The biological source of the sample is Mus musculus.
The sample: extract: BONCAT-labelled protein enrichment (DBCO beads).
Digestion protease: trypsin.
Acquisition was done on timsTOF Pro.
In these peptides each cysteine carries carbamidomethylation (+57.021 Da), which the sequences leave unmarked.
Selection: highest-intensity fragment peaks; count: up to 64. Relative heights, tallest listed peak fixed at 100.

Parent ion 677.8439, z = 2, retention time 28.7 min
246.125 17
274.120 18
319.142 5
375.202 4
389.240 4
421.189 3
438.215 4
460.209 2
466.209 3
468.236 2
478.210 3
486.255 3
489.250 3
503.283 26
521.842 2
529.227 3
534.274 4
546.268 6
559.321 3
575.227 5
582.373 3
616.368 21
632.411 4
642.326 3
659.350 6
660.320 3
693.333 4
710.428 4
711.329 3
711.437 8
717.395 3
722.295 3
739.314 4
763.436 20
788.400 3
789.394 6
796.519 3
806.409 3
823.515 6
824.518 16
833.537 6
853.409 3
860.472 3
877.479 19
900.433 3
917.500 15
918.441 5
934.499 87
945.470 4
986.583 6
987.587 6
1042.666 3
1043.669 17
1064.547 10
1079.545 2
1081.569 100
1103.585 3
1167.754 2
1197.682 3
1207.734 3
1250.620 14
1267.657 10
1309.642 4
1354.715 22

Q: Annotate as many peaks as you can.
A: 389.240 -> y3 +LEK; 503.283 -> y4 +N; 616.368 -> y5 +I; 763.436 -> y6 +F; 877.479 -> y7 +N; 934.499 -> y8 +G; 1081.569 -> y9 +F; 1267.657 -> y10 +W; 274.120 -> b2 +SW; 421.189 -> b3 +F; 478.210 -> b4 +G; 739.314 -> b6 +NF; 486.255 -> y4-NH3; 1064.547 -> y9-NH3; 1250.620 -> y10-NH3; 575.227 -> b5-NH3; 722.295 -> b6-NH3; 246.125 -> a2; 711.329 -> a6; 319.142 -> int. FGN; 375.202 -> int. NFI; 466.209 -> int. FGNF; 489.250 -> int. NFIN

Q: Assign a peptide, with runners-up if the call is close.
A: SWFGNFINLEK
Assignment confidence: high
Likely interfering peptide: RLQIAQLYPISIFIKPK, 3+, precursor 676.75. Ions: 582.373 -> b5; 632.411 -> y5; 710.428 -> b6; 823.515 -> b7; 986.583 -> b8; 1042.666 -> y9